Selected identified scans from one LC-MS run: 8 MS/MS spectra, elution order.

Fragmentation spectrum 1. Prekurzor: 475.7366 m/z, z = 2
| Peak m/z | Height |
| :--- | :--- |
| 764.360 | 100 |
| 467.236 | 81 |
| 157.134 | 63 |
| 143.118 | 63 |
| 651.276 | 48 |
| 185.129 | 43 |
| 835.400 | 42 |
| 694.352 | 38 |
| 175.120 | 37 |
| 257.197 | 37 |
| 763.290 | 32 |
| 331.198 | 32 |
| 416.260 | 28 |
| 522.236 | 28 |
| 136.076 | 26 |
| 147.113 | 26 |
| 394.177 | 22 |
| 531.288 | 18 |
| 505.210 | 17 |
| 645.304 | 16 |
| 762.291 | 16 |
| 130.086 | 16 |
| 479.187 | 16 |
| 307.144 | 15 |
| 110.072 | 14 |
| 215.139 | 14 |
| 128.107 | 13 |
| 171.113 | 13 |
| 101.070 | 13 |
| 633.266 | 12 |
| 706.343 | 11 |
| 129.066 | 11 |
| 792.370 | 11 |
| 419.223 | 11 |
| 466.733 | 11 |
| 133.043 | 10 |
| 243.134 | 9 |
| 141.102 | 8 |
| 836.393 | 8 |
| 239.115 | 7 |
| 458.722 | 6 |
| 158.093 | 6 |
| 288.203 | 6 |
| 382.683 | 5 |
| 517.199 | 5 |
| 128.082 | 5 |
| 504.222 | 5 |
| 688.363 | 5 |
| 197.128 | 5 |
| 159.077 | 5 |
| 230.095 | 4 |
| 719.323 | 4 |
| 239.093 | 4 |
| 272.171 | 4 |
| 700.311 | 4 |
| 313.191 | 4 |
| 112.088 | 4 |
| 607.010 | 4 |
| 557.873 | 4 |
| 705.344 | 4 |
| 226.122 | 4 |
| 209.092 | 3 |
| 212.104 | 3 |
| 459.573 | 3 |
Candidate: QQYDQLR
Match probability: 99%
Interpreted peaks:
a1 101.07
imm(R-NH3) 112.09
imm(Y) 136.08
y1-NH3 158.09
y1 175.12
b2-H2O 239.12
y2 288.20
y3 416.26
precursor-H2O²⁺ 466.73
b4-H2O 517.20
y4 531.29
y5 694.35
Probable second peptide in the scan: LALEQSC[+57.0215]K, 2+, precursor 474.74. Ions: y1 147.11, b2 185.13, y2 307.14, y3 394.18, y4 522.24, y5 651.28, y6 764.36, y7 835.40

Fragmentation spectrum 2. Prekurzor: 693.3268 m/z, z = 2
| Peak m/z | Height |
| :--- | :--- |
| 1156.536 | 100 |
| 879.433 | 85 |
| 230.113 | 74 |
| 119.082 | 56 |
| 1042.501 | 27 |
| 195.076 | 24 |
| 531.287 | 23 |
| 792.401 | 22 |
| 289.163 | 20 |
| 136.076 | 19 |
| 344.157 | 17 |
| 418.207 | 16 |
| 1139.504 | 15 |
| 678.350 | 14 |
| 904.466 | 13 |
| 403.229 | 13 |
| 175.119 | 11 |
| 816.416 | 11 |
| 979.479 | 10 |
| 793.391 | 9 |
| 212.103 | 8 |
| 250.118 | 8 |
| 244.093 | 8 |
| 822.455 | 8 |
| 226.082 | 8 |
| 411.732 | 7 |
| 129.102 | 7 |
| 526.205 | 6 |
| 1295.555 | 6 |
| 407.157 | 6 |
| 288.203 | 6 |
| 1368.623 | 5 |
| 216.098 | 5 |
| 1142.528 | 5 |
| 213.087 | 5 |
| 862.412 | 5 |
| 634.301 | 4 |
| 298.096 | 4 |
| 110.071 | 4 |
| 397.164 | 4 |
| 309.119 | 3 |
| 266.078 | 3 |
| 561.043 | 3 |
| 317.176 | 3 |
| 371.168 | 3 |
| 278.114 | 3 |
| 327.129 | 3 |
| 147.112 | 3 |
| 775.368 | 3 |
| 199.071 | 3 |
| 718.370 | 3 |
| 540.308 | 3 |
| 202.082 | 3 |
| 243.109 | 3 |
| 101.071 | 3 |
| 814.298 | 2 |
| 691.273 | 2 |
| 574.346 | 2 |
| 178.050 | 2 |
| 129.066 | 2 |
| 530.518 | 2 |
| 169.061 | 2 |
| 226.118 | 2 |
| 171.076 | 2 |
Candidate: TQNYSNFLENR
Match probability: 99%
Interpreted peaks:
imm(Q) 101.07
imm(Y) 136.08
y1 175.12
int. SN 202.08
b2-H2O 212.10
b2-NH3 213.09
int. EN-CO 216.10
int. EN-H2O 226.08
b2 230.11
int. QN 243.11
int. EN 244.09
int. NY-CO 250.12
int. NY 278.11
y2 289.16
b3-NH3 327.13
b3 344.16
y3 418.21
y4 531.29
y5 678.35
b6-NH3 691.27
y6-NH3 775.37
y6 792.40
y7-NH3 862.41
y7 879.43
y8 1042.50
y9-NH3 1139.50
y9 1156.54

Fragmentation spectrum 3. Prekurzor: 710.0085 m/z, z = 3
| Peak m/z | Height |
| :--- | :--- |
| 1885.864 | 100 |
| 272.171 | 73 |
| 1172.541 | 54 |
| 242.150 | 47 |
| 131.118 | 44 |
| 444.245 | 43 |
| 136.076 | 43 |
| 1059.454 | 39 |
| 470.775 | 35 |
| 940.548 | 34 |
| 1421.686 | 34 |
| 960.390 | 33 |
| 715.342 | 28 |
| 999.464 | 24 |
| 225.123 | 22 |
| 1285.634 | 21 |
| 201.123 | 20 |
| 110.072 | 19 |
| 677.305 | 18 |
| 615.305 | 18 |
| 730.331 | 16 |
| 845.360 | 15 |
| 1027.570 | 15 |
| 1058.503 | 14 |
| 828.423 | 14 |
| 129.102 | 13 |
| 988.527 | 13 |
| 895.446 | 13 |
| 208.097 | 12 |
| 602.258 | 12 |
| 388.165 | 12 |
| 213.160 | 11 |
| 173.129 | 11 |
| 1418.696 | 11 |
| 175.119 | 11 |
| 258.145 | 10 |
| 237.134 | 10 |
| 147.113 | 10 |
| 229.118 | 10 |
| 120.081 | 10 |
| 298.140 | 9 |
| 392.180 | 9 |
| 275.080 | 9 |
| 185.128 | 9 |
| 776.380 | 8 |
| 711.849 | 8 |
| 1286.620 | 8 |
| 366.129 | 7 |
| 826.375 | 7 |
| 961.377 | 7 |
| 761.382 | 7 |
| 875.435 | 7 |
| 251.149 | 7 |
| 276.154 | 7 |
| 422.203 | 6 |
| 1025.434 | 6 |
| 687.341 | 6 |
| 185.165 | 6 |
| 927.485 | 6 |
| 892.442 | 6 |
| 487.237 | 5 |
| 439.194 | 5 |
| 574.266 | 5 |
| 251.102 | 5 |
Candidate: IQYSDVHLLVDDDGNPAEK
Match probability: 99%
Interpreted peaks:
imm(H) 110.07
y1-H2O 129.10
imm(Y) 136.08
y1 147.11
b2-NH3 225.12
b2 242.15
y2-H2O 258.15
y2 276.15
int. PAE 298.14
int. YSD 366.13
b7²⁺ 422.20
int. SDVH 439.19
y4 444.25
y6 615.31
y13²⁺ 711.85
y7 730.33
y14²⁺ 761.38
b7-NH3 826.38
y8 845.36
y9 960.39
y18-NH3²⁺ 999.46
y10 1059.45
y11 1172.54
y12 1285.63

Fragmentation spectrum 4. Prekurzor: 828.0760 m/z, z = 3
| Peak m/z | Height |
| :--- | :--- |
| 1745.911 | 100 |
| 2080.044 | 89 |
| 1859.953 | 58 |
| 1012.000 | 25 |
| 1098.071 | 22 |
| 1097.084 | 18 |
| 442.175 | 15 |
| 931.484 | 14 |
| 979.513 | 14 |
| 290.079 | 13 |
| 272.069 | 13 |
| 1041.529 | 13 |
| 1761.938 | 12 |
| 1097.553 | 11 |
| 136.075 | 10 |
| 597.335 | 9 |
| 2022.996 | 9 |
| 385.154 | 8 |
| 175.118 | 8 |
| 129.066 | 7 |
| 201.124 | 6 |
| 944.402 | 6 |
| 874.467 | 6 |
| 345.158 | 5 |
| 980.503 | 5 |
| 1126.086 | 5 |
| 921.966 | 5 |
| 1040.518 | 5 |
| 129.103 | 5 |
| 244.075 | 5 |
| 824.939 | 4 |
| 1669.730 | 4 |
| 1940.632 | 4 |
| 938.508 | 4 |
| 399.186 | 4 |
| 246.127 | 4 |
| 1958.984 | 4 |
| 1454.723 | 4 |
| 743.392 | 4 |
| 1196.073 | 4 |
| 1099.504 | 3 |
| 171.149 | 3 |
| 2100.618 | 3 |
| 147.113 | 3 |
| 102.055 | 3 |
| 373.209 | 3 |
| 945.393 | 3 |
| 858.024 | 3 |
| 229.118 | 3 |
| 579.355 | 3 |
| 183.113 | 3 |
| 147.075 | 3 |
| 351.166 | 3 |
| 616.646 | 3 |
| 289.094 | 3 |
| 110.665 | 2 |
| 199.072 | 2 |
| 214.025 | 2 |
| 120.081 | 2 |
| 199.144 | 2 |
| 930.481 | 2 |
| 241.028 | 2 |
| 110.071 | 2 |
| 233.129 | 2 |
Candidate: EC[+57.0215]LGYNPYEVLDEQKEAIRR
Match probability: 90%
Interpreted peaks:
a1 102.06
imm(Y) 136.08
y1 175.12
int. EV-CO 201.12
int. EV 229.12
b2-H2O 272.07
b2 290.08
b3-H2O 385.15
b4-H2O 442.18
y12²⁺ 743.39
y13²⁺ 824.94
y15-NH3²⁺ 921.97
y15²⁺ 930.48
y16²⁺ 1012.00
y17²⁺ 1040.52
y18²⁺ 1097.08
y14 1745.91
y15 1859.95
y16 2023.00
y17 2080.04

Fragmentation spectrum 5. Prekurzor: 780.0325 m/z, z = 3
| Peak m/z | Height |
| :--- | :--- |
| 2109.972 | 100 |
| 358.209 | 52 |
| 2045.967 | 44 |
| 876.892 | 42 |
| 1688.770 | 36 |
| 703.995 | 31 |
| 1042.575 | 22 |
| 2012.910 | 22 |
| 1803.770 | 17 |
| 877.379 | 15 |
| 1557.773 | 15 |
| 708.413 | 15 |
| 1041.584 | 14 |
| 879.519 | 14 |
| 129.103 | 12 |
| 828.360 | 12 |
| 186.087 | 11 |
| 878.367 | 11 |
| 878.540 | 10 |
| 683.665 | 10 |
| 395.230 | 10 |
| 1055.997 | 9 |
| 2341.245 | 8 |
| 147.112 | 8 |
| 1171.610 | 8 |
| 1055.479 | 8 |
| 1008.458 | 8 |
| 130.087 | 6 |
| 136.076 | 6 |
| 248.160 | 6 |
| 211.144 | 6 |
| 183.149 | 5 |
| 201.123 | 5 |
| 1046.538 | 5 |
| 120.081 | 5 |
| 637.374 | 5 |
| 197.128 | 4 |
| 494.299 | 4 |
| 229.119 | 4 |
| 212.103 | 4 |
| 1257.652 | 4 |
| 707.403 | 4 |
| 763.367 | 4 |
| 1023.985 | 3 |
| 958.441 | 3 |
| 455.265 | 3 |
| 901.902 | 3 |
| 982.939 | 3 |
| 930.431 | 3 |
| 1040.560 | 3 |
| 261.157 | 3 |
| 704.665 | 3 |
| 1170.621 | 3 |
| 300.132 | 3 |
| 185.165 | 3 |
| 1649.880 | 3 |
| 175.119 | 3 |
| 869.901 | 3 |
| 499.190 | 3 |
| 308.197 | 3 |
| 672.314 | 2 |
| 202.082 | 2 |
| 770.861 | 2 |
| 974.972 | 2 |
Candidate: LDPPLFVTC[+57.0215]DM[+15.9949]EQFRDPNK
Match probability: 90%
Interpreted peaks:
imm(F) 120.08
y1-H2O 129.10
y1-NH3 130.09
y1 147.11
a2 201.12
b2 229.12
y2 261.16
int. PPL 308.20
y3 358.21
int. PPLF 455.27
y17³⁺ 704.00
y13²⁺ 828.36
y14-CH4SO²⁺ 869.90
y14²⁺ 901.90
y15²⁺ 958.44
y17²⁺ 1055.48
y16 2012.91
y17-CH4SO 2045.97
y17 2109.97

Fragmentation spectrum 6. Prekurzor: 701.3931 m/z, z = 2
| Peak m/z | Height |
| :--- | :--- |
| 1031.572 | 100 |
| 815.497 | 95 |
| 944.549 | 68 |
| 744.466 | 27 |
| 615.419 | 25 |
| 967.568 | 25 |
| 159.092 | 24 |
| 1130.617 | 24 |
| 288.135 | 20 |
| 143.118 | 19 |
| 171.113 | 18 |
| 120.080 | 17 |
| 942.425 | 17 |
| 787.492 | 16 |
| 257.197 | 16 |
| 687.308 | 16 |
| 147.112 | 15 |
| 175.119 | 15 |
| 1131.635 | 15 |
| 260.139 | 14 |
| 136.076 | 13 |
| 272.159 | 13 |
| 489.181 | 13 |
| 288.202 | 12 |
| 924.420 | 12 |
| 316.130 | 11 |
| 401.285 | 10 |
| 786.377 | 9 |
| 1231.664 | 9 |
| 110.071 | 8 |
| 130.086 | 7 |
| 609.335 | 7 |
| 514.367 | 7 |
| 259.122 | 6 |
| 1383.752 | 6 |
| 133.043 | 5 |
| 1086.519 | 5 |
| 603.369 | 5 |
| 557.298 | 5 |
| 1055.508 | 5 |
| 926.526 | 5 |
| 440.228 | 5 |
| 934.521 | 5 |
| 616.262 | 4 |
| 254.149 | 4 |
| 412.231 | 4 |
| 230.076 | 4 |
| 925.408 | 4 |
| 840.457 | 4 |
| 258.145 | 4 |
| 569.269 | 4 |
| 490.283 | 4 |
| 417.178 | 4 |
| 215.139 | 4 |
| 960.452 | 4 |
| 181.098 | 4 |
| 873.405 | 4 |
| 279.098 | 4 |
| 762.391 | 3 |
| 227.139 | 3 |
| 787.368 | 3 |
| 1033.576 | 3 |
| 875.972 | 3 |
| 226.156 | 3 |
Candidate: GLTWEAETLILR
Match probability: 99%
Interpreted peaks:
a2 143.12
imm(W) 159.09
b2 171.11
y1 175.12
int. LT 215.14
b3-H2O 254.15
int. TW-CO 260.14
b3 272.16
int. TW 288.14
y2 288.20
int. WE 316.13
y3 401.29
int. TWE 417.18
b4-H2O 440.23
y4 514.37
y9-NH3²⁺ 557.30
b5-H2O 569.27
y5 615.42
y6 744.47
b7 787.37
y7 815.50
y8-H2O 926.53
y8 944.55
y9 1130.62
y10 1231.66
Probable second peptide in the scan: YDTVHAVSSIPM[+15.9949]ALLTLEK, 3+, precursor 702.04. Ions: y1 147.11, b2 279.10, y4 490.28, y5 603.37, b6 687.31, b7 786.38, y7 787.49, b8 873.41, y8 934.52, y9 1031.57

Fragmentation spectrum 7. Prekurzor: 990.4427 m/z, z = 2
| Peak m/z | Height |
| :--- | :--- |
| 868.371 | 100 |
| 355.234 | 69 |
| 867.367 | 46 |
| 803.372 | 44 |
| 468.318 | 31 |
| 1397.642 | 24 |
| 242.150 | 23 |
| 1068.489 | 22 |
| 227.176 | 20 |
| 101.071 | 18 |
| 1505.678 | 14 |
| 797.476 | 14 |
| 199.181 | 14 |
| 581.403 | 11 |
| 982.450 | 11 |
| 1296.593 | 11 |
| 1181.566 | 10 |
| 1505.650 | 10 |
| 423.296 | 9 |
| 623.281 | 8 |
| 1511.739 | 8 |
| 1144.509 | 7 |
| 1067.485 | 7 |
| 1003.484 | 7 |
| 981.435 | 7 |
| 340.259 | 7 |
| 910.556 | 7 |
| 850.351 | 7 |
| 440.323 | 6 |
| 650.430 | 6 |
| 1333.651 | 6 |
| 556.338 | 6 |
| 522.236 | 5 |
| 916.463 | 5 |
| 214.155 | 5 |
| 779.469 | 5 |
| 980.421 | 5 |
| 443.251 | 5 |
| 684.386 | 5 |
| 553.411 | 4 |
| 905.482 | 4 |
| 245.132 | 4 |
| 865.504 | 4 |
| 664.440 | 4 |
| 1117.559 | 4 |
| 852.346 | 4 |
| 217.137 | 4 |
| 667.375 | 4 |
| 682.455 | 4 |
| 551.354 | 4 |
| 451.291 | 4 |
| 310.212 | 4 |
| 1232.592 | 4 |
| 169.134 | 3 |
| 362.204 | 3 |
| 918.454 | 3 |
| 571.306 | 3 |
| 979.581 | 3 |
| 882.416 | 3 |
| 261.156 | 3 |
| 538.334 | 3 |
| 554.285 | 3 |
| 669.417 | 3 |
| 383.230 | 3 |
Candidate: LMTEPTYFDC[+57.0215]LFASER
Match probability: 90%
Interpreted peaks:
a2 217.14
b2 245.13
y7 882.42
y8-NH3 980.42
precursor-H2O²⁺ 981.44
y9 1144.51
y12 1505.68
Probable second peptide in the scan: ILQLLTDLSIPM[+15.9949]TC[+57.0215]TNK, 2+, precursor 989.02. Ions: b2 227.18, y2 261.16, b3 355.23, y3 362.20, b4 468.32, y4 522.24, b5 581.40, y5 623.28, b7 797.48, y7 867.37, b8 910.56, y9 1067.49

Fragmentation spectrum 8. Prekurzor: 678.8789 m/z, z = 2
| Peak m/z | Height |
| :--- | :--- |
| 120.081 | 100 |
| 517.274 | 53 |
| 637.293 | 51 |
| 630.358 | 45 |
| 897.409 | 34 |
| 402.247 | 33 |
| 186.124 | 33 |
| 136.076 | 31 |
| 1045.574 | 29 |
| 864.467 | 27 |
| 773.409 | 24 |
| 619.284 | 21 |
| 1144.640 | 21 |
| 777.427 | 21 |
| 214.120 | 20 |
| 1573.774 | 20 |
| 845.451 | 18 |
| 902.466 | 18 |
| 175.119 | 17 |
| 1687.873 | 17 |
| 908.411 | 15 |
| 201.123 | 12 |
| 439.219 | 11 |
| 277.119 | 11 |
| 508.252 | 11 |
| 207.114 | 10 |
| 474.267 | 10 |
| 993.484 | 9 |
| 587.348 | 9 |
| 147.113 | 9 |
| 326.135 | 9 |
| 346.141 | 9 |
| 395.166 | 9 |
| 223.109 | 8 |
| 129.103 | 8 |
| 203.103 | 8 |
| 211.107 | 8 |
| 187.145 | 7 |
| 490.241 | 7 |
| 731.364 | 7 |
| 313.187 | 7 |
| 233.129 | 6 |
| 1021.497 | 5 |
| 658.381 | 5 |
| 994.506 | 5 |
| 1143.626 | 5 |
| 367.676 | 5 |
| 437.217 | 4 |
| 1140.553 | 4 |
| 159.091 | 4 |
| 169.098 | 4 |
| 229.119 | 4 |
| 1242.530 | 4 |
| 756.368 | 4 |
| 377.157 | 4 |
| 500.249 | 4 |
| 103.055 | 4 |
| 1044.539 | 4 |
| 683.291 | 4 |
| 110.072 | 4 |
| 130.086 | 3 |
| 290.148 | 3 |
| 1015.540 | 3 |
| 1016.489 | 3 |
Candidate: NVVSLLQEAIDR
Match probability: 90%
Interpreted peaks:
y1 175.12
a2 186.12
b2 214.12
y2 290.15
b3 313.19
y4 474.27
y6 731.36
y10 1143.63

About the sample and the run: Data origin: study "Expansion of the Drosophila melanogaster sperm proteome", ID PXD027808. The specimen is from Drosophila melanogaster. Proteomic analysis of sperm isolated from seminal vesicles of Drosophila melanogaster males to expand the sperm proteome. Sperm came from 7-day-old virgin and mated males, about 300 males pooled per replicate, with two biological replicates per condition planned. Recorded for this sample: strain: w1118; material: sperm from seminal vesicles; time: 7 days old; medium: cornmeal medium. The proteins were cleaved with trypsin. The measurements were made on Q Exactive.